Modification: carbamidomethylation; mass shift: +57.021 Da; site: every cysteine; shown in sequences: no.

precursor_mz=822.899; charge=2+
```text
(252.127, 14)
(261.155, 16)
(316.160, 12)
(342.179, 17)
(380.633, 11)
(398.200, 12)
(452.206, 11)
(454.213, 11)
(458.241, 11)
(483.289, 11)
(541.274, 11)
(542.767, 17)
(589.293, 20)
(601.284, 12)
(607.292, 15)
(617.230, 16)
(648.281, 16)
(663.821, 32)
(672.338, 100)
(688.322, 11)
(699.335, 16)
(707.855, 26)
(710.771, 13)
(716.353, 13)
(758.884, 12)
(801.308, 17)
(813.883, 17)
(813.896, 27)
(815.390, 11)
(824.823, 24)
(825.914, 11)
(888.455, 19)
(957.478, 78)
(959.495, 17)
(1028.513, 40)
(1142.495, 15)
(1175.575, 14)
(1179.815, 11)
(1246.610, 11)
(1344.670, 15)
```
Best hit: ETAPAFAANQVFHNK
Certainty: 0.99
Theoretical neutral mass: 1643.8056 Da; Explained intensity: 50%; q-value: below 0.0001; Order taken from the database: E1-T2, A8-H13, N14-K15
Identified fragments: 261.16 is y(2), 957.48 is y(8), 1028.51 is y(9), 1175.58 is y(10), 1246.61 is y(11), 672.34 is y(12) 2+, 707.86 is y(13) 2+, 688.32 is b(7), 663.82 is y(12)-NH3 2+, 699.34 is y(13)-NH3 2+, 452.21 is b(5)-H2O, 813.90 is prec-H2O 2+, 316.16 is internal PAF

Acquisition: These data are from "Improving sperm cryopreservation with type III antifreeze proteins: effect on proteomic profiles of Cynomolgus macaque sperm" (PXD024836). Cleaved with trypsin. The measurements were made on timsTOF Pro.